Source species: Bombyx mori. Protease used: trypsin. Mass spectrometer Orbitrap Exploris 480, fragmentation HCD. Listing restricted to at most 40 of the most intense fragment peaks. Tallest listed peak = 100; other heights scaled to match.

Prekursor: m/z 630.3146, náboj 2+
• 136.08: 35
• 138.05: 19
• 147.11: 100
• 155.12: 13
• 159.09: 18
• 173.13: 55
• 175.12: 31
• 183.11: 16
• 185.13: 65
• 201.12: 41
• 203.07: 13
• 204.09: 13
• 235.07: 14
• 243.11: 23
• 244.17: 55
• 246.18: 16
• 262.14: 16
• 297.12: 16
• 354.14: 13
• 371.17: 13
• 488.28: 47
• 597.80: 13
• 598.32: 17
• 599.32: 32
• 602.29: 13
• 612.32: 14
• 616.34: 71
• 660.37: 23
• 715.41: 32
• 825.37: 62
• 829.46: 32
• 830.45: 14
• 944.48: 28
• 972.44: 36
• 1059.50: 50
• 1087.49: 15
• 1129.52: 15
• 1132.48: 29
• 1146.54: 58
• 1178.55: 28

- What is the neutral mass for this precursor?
  (m/z − 1.00728) × 2 = 1258.615 Da.

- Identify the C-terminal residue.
  Lysine, symbol K.

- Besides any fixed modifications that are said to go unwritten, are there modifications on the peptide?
  Negative.

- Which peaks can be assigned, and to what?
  {"147.11": "y1 +K", "246.18": "y2 +V", "488.28": "y4 +NQ", "616.34": "y5 +Q", "715.41": "y6 +V", "829.46": "y7 +N", "944.48": "y8 +D", "1059.50": "y9 +D", "1146.54": "y10 +S", "201.12": "b2 +LS", "599.32": "y5-NH3", "1129.52": "y10-NH3", "183.11": "b2-H2O", "173.13": "a2", "203.07": "SD internal", "243.11": "QN internal", "371.17": "QNQ internal"}

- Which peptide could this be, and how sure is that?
  LSDDNVQNQVK
Reliability: 99%